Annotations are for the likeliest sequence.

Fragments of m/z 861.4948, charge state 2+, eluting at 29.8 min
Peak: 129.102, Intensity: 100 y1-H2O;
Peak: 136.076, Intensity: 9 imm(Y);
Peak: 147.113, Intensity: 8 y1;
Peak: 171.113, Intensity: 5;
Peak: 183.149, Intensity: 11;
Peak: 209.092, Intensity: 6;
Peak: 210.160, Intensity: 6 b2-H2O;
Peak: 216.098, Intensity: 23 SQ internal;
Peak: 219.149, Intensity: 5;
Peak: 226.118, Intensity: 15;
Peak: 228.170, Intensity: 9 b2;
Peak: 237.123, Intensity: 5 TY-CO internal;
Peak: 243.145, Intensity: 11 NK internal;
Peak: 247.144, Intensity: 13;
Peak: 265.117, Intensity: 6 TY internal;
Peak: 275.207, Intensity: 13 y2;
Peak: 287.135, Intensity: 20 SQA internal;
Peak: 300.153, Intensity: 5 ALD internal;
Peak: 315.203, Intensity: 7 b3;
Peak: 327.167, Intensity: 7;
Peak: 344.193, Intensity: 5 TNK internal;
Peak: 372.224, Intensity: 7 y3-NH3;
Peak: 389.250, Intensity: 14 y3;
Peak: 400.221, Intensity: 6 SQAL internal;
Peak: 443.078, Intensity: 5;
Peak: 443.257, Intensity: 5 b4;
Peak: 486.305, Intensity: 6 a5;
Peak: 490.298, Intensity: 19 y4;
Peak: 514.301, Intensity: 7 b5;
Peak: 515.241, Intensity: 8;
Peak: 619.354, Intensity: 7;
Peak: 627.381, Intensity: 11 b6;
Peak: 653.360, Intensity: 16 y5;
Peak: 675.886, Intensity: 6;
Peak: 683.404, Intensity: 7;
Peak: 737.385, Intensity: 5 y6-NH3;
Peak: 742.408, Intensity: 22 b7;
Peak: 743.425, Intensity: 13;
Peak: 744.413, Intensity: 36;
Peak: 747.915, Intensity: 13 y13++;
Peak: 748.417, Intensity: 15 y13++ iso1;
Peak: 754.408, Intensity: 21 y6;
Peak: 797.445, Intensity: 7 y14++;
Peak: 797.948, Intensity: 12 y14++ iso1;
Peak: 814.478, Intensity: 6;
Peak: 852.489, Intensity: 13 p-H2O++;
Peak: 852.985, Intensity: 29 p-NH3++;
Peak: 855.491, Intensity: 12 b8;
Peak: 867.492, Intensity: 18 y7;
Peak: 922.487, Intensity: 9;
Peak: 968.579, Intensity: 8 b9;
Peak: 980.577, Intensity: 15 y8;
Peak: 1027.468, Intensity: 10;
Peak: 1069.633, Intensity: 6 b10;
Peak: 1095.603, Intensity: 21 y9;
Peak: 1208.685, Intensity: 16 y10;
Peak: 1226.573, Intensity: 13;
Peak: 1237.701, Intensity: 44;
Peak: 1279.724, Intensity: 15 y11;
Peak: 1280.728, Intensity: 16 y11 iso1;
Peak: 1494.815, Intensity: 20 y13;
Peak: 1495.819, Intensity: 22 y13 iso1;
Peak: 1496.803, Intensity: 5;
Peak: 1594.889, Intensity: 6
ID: KVSQALDILTYTNKK [very high]
Modified residues: none; Formula: C77H132N20O24; Monoisotopic mass: 1720.9723 Da; Precursor mass error: +1.6 ppm; Explained intensity: 72%; Cleavages seen: 14 of 14; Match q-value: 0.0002; Precursor neutral mass: 1720.975 Da; Order not fixed by the main ion series: none

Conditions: The digesting enzyme was trypsin. Fragmentation = HCD.